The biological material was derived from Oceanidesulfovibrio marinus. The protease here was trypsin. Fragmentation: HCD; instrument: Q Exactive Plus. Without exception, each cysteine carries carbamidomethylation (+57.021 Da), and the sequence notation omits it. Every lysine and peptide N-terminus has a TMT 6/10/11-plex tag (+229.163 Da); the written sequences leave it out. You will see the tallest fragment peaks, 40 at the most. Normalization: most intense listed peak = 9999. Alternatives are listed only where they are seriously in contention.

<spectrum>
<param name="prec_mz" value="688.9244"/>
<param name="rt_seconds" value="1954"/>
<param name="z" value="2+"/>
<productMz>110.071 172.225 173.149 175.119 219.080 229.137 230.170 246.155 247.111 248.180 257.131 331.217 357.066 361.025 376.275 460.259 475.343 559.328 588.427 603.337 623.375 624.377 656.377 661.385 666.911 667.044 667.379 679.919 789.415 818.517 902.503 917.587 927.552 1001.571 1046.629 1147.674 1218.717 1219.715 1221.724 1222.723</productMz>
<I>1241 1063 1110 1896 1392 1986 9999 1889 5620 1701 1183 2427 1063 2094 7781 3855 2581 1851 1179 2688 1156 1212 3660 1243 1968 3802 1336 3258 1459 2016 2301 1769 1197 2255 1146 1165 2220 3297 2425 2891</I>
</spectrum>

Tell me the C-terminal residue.
K, that is, lysine.

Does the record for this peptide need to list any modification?
No modifications to list.

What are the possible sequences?
TEVETLVK - very strong, 99%

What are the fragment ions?
intact tag = 230.17 | b1+ = 331.22 | y1+ = 376.28 | b2+ = 460.26 | y2+ = 475.34 | b3+ = 559.33 | y3+ = 588.43 | p-H2O++ = 679.92 | b5+ = 789.42 | y5+ = 818.52 | b6+ = 902.50 | y6+ = 917.59 | b7+ = 1001.57 | y7+ = 1046.63